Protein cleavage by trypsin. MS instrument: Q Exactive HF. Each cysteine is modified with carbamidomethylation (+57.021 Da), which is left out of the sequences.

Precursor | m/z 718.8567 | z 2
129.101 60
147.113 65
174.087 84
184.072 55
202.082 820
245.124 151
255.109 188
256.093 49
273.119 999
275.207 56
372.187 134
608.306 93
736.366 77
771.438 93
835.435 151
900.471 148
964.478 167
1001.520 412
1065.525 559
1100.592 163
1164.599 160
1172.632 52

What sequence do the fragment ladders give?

Precursor at m/z 718.8567 and 2+, hence neutral mass 1435.699 Da.

Beginning at water plus a proton (19.018), read the y ions from the C-terminus:
y1 147.113: +128.095 = K
y2 275.207: +128.094 = K
y(n) 608.306: +333.099 = tentatively M(+15.99) + W, order unknown
y(n) 736.366: +128.060 = Q
y(n) 835.435: +99.069 = V
y(n) 964.478: +129.043 = E
y(n) 1065.525: +101.047 = T
y(n) 1164.599: +99.074 = V
Gap from the last y ion to MH+: 272.11 = an unresolved gap

b ladder as read from the N-terminus, with a proton (1.007) as the base:
b2 202.082: +201.075 = tentatively N + S, order unknown
b3 273.119: +71.037 = A
b4 372.187: +99.068 = V

These singly charged ions give only part of the sequence: {201.075}AVTEVQ{333.099}KK.

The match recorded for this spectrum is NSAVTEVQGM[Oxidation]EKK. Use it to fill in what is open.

201.075 = NS (calculated 201.075)
333.099 = GM[Oxidation]E (calculated 333.099)
Whole peptide: calculated 1435.698 Da, measured 1435.699.

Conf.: 99%
Assignments: b3 at 273.119; b2 at 202.082; y9 at 1065.525; y9-CH4SO at 1001.520; b3-H2O at 255.109; y8 at 964.478; y10-CH4SO at 1100.592; y10 at 1164.599; y7 at 835.435; a3 at 245.124; b4 at 372.187; y7-CH4SO at 771.438; y5 at 608.306; a2 at 174.087; y6 at 736.366; y1 at 147.113; y1-H2O at 129.101; y2 at 275.207; b2-H2O at 184.072; b3-NH3 at 256.093